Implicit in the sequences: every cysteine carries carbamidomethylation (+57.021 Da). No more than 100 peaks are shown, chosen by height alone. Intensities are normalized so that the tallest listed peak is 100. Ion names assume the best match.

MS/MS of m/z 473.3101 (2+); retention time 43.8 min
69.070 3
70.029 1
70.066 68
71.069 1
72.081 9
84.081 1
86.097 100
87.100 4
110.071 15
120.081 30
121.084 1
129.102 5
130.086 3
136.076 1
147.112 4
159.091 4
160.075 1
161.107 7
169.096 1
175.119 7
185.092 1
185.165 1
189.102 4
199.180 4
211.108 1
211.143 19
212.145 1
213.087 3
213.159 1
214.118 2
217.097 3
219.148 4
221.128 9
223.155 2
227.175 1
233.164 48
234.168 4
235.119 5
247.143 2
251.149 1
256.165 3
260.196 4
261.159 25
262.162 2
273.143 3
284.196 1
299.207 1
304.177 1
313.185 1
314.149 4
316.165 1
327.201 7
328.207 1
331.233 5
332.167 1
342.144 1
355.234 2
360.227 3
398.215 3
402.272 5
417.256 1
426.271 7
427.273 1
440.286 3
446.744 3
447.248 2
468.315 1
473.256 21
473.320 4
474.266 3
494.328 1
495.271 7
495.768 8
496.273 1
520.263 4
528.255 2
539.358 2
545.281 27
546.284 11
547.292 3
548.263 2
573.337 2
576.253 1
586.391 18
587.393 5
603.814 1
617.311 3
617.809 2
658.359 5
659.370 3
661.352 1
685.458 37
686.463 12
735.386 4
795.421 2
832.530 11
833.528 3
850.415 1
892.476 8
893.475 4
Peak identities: Imm-L/I = 86.097, a2 = 233.164, y7 = 685.458, Imm-F = 120.081, b2 = 261.159, y6 = 586.391, y7 13C = 686.463, y8 = 832.530, Imm-V = 72.081, int LAAA = 327.201, y4 = 402.272, y6 13C = 587.393, y3 = 331.233, y1-H2O = 129.102, y2 = 260.196, y1 = 147.112, a2 13C = 234.168, Imm-L/I 13C = 87.100, int FV-CO = 219.148, int LAA = 256.165, b3 = 360.227, y1-NH3 = 130.086, y8 13C = 833.528, int VLAA = 355.234, int FV = 247.143, b2 13C = 262.162, int AAA = 214.118, int VL-CO = 185.165, int VL = 213.159, Imm-K-NH3 = 84.081, Imm-F 13C = 121.084, int VLA = 284.196, int LAAA 13C = 328.207
Candidate: IFVLAAALK
Match probability: 99%
Other possibilities: -
Formula: C47H80N10O10 | Matched intensity: 52% | Backbone bonds with an ion: 7 of 8 | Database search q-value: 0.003 | Precursor neutral mass: 944.606 Da | Residues the ladder does not order: L4-A5

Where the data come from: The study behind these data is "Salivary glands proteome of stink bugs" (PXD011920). Comparative proteomics of salivary glands from two phytophagous stink bugs, the invasive brown marmorated stink bug and the native southern green stink bug, to characterise salivary proteins potentially involved in plant-insect interactions. Salivary glands were dissected from mature females of each species and analysed by LC-MS/MS. Digestion of the proteins employed trypsin. Acquisition was done on Q Exactive Plus.